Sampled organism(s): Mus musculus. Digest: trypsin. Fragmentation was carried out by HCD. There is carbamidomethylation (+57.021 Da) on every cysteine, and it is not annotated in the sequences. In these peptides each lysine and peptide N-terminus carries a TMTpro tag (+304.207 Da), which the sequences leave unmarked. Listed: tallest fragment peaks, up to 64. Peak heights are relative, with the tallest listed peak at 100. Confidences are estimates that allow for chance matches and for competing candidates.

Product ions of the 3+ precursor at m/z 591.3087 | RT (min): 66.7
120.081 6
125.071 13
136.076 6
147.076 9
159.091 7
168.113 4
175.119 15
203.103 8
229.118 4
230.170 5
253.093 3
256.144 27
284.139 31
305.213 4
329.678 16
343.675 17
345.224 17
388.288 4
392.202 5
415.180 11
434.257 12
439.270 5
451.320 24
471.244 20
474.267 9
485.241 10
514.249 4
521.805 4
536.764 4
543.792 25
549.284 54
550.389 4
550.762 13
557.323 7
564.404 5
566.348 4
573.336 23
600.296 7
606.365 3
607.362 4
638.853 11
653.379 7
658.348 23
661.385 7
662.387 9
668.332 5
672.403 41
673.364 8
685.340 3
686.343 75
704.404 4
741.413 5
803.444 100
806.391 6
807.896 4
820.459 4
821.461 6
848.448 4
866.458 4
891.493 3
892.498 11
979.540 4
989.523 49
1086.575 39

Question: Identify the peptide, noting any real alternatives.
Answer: {"EDHPWMVVEGIR": "high, 99%"}

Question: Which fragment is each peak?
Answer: 159.091 immonium W, 175.119 y1, 229.118 internal-VE, 253.093 internal-DH, 256.144 internal-PW-CO, 284.139 internal-PW, 305.213 cleaved tag, 343.675 b3 2+, 345.224 y3, 392.202 b4 2+, 415.180 internal-PWM, 434.257 b1, 474.267 y4, 485.241 b5 2+, 514.249 internal-PWMV, 543.792 y9 2+, 549.284 b2, 550.762 b6 2+, 573.336 y5, 600.296 b7 2+, 658.348 a3, 668.332 b3-H2O, 672.403 y6, 686.343 b3, 803.444 y7, 989.523 y8, 1086.575 y9

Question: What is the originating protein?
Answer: Fibronectin type III and SPRY domain-containing protein 1 (Fsd1, Q7TPM6), residues 215 to 226.

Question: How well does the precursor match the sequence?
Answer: Compared with the calculated m/z (591.3089), the error amounts to -0.3 ppm.

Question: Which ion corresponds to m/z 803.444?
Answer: m/z 803.444 is due to y7, that is, the last 7 residues (MVVEGIR), charge 1+.